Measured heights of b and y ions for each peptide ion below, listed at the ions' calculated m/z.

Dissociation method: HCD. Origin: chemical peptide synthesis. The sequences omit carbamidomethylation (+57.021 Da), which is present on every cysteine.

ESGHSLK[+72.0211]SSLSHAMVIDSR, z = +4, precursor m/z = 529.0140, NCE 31
175.1190 195 y1
217.0819 12 b2
245.6346 23 y4^2
262.1510 999 y2
271.1363 10 b7^3
295.1689 14 y5^2
306.1428 24 b6^2
329.1577 8 b9^3
339.1712 19 y9^3
377.1779 163 y3
411.1623 29 b4
464.7371 235 y8^2
465.2284 138 b13^3
490.2620 199 y4
493.2329 15 b9^2
501.5926 6 y13^3
508.2531 150 y9^2
564.7952 58 y10^2
589.3304 265 y5
608.3112 194 y11^2
632.9914 4 y17^3
651.8271 333 y12^2
661.8204 40 b12^2
697.3389 49 b13^2
720.3709 215 y6
751.8852 43 y13^2
762.8592 15 b14^2
791.4080 279 y7
851.9432 62 y15^2
898.4265 14 b8
928.4669 78 y8
1015.4990 27 y9
1128.5830 11 y10
1215.6150 17 y11
1302.6471 2 y12

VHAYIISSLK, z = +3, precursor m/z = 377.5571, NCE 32
130.6021 3 y2^2
147.1128 289 y1
217.6341 25 y4^2
236.1212 7 b4^2
237.1346 198 b2
260.1969 113 y2
274.1761 39 y5^2
308.1717 389 b3
347.2289 128 y3
434.2609 999 y4
471.2350 456 b4
516.2979 4 y9^2
547.3450 366 y5
584.3191 570 b5
660.4291 7 y6
697.4032 27 b6
871.4672 3 b8

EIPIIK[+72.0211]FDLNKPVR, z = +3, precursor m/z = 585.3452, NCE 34
175.1190 845 y1
243.1339 415 b2
307.1927 191 y5^2
371.2401 615 y3
494.7823 233 y8^2
499.3351 270 y4
594.8404 727 y9^2
613.3780 199 y5
651.3824 999 y10^2
707.9244 215 y11^2
726.4621 380 y6
756.4509 228 y12^2
841.4890 515 y7
988.5574 902 y8
1188.6736 519 y9
1301.7576 409 y10

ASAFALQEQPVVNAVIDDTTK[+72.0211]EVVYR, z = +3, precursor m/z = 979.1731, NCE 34
159.0764 27 b2
175.1190 327 y1
230.1135 107 b3
338.1823 473 y2
377.1819 172 b4
437.2507 417 y3
448.2191 225 b5
536.3191 260 y4
561.3031 217 b6
665.3617 297 y5
689.3617 123 b7
818.4043 147 b8
865.4778 232 y6
946.4629 341 b9
966.5255 307 y7
1043.5156 58 b10
1067.5731 316 y8
1142.5841 139 b11
1182.6001 397 y9
1241.6525 46 b12
1297.6271 999 y10
1410.7111 999 y11
1426.7325 59 b14
1509.7795 245 y12
1580.8167 88 y13
1694.8595 95 y14
1793.9280 48 y15

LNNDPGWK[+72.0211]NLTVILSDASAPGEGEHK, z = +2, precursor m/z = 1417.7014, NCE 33
147.1128 58 y1
228.1343 88 b2
284.1717 162 y2
470.2358 176 y4
656.2998 77 y6
753.3526 999 y7
769.4041 110 b13^2
797.3577 102 b7
824.3897 182 y8
911.4218 156 y9
982.4589 270 y10
997.4738 79 b8
1184.5178 286 y12
1297.6019 243 y13
1410.6859 170 y14

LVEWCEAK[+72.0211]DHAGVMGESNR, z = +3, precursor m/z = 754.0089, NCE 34
175.1190 612 y1
213.1598 861 b2
253.1219 35 y4^2
289.1619 86 y2
342.2024 276 b3
376.1939 302 y3
505.2365 85 y4
528.2817 73 b4
529.2458 177 y10^2
562.2579 470 y5
586.7593 150 y11^2
686.8173 259 y12^2
693.2985 688 y6
722.3359 455 y13^2
786.8572 335 y14^2
792.3669 179 y7
849.3883 999 y8
920.4254 931 y9
1057.4844 670 y10
1172.5114 619 y11
1372.6274 233 y12
1443.6646 168 y13
1572.7072 77 y14